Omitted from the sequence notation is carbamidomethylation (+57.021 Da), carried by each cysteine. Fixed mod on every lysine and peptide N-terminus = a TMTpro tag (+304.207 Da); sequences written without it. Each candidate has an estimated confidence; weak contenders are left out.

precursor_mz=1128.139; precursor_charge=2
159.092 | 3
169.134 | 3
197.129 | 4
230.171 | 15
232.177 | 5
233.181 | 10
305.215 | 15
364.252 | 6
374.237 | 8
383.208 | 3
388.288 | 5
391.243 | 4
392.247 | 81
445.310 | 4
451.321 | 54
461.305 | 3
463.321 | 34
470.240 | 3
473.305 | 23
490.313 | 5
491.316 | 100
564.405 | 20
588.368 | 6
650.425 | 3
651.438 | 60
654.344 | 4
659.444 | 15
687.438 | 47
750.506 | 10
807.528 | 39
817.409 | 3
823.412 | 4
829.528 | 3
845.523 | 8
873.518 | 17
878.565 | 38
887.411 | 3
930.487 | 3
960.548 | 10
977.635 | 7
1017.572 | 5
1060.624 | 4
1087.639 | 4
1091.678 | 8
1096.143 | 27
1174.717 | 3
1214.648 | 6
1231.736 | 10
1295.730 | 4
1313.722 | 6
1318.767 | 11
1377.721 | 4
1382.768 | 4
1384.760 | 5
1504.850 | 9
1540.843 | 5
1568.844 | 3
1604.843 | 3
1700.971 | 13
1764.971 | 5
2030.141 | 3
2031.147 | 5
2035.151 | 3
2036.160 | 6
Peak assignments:
y1	451.321
y2	564.405
y3	651.438
y4	750.506
y5	807.528
y6	878.565
y7	977.635
y8	1091.678
y10	1295.730
y11	1382.768
y12	1568.844
y14	1764.971
b1	392.247
b2	491.316
b3	588.368
b4	687.438
b5	873.518
b6	960.548
b7	1017.572
b10	1377.721
b13	1604.843
y9-CH4SO	1174.717
y10-CH4SO	1231.736
y11-CH4SO	1318.767
y12-CH4SO	1504.850
y14-CH4SO	1700.971
b2-H2O	473.305
b9-CH4SO	1214.648
b10-CH4SO	1313.722
b11-CH4SO	1384.760
b13-CH4SO	1540.843
a1	364.252
a2	463.321
a4	659.444
a5	845.523
prec-CH4SO++	1096.143
int VP-CO	169.134
int VP	197.129
int PVW	383.208
int PVWS	470.240
Imm-W	159.092
intact tag	305.215
Rank 1: SVPVWSGM(+15.99)NVAGVSLK - 0.99
Chemical formula: C89[13C]14H169N21[15N]4O28S
Share of listed intensity explained: 87%
Cleavages seen: 15 of 15
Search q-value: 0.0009
Source protein: L-lactate dehydrogenase A chain (LDHA, P00338)
Protein positions: 197-212
Species: Homo sapiens
Residues the ladder does not order: none

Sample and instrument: Organism: Homo sapiens. Experimental condition: material: cells; health: childhood B cell precursor acute lymphoblastic leukemia; extract: soluble protein after heat treatment; fraction: 56. The digest was prepared with trypsin. Spectra were acquired by HCD fragmentation; the instrument was Q Exactive HF.